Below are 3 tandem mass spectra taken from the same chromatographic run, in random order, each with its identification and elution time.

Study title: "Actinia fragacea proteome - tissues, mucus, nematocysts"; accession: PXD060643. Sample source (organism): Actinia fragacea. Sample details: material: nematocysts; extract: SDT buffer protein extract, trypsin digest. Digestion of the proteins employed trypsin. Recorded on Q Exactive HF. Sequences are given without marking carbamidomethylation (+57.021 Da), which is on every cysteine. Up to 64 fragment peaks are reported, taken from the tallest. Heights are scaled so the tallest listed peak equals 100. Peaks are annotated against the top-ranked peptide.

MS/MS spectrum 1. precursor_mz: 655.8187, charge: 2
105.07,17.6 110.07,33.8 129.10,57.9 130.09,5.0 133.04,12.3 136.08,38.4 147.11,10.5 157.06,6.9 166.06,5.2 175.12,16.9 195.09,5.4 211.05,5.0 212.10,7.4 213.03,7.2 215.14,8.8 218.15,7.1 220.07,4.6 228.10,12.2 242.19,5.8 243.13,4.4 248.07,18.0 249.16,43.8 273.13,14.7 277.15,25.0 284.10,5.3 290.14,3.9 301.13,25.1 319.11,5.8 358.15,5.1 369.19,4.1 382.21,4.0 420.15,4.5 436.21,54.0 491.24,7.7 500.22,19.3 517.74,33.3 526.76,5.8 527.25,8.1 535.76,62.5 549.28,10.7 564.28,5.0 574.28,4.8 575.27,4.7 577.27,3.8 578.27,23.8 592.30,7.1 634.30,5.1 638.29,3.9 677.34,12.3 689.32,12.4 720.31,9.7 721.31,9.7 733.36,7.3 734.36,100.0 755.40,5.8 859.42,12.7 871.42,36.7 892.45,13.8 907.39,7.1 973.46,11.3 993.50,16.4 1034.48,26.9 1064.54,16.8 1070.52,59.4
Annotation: 110.07: immonium H, 133.04: immonium C(cam), 136.08: immonium Y, 175.12: y1, 195.09: int. HG, 249.16: a2, 273.13: int. YH-CO, 277.15: b2, 301.13: int. YH, 358.15: int. YHG, 436.21: y8^2, 491.24: y4, 517.74: y9^2, 549.28: a4, 574.28: y10^2, 577.27: b4, 578.27: y5, 634.30: b5, 677.34: y6, 733.36: b6, 734.36: y7, 871.42: y8, 1034.48: y9
Peptide: YIYHGVSGVCR
Certainty: 0.99
Could also be: none found
Retention time: 24.9 min

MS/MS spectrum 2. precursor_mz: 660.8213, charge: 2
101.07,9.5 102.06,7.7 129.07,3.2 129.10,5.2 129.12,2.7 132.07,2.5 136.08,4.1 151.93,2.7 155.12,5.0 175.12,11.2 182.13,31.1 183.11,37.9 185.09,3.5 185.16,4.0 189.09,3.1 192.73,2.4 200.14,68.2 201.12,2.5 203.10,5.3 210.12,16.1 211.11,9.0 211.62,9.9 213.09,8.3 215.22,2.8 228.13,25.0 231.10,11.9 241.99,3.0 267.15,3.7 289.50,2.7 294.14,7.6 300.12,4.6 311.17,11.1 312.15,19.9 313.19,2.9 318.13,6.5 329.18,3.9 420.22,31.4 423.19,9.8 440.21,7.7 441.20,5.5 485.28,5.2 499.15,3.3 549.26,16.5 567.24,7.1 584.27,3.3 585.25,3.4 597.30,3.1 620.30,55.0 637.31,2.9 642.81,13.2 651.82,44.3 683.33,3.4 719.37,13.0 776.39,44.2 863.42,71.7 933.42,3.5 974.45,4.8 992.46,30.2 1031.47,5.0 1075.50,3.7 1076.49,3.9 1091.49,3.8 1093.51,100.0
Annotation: 101.07: a1, 102.06: immonium E, 175.12: y1, 183.11: int. VT-H2O, 189.09: int. ST, 200.14: a2, 201.12: int. VT, 203.10: int. TE-CO, 210.12: b2-H2O, 211.11: b2-NH3, 213.09: int. TE-H2O, 228.13: b2, 231.10: int. TE, 300.12: int. TES-H2O, 311.17: b3-H2O, 312.15: b3-NH3, 318.13: int. TES, 329.18: b3, 420.22: y4, 440.21: b4-H2O, 441.20: b4-NH3, 549.26: y5, 584.27: b6-H2O, 585.25: b6-NH3, 620.30: y6, 651.82: precursor-H2O^2, 683.33: b7-H2O, 719.37: y7, 776.39: y8, 863.42: y9, 974.45: y10-H2O, 992.46: y10, 1075.50: y11-H2O, 1076.49: y11-H2O+i, 1093.51: y11
Peptide: QVTESGVAEGSTR
Certainty: 0.99
Could also be: none found
Retention time: 15.6 min

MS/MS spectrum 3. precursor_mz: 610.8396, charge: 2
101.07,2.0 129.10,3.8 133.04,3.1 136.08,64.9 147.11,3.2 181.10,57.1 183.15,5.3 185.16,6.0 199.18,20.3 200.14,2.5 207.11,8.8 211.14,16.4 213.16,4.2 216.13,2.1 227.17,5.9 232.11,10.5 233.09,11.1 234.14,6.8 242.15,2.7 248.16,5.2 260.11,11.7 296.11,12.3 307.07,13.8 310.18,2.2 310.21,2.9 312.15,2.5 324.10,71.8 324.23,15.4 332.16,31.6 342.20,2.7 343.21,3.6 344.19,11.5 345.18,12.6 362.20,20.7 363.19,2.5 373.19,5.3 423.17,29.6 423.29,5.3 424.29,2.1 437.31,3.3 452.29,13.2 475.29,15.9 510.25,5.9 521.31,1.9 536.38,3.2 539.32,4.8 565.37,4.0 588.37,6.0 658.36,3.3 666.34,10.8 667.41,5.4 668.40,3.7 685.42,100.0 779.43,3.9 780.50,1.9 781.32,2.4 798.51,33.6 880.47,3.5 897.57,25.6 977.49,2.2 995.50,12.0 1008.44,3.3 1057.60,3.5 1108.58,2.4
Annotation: 101.07: immonium Q, 129.10: y1-H2O, 133.04: immonium C(cam), 136.08: immonium Y, 147.11: y1, 183.15: int. LP-CO, 185.16: int. VL-CO, 199.18: int. LI-CO, 211.14: int. LP, 213.16: int. VL, 216.13: y2-H2O, 227.17: int. LI, 232.11: int. CV-CO, 234.14: y2, 242.15: int. IQ, 260.11: int. CV, 296.11: a2, 310.21: int. VLP, 324.10: b2, 324.23: int. LPL, 343.21: y6^2, 344.19: y3-H2O, 345.18: y3-NH3, 362.20: y3, 373.19: int. CVL, 423.17: b3, 423.29: int. VLPL, 437.31: int. LPLI, 452.29: int. PLIQ, 475.29: y4, 539.32: int. PLIQS, 588.37: y5, 667.41: y6-H2O, 668.40: y6-NH3, 685.42: y6, 780.50: y7-H2O, 798.51: y7, 897.57: y8, 1057.60: y9
Peptide: YCVLPLIQSK
Certainty: 0.99
Could also be: none found
Retention time: 58.7 min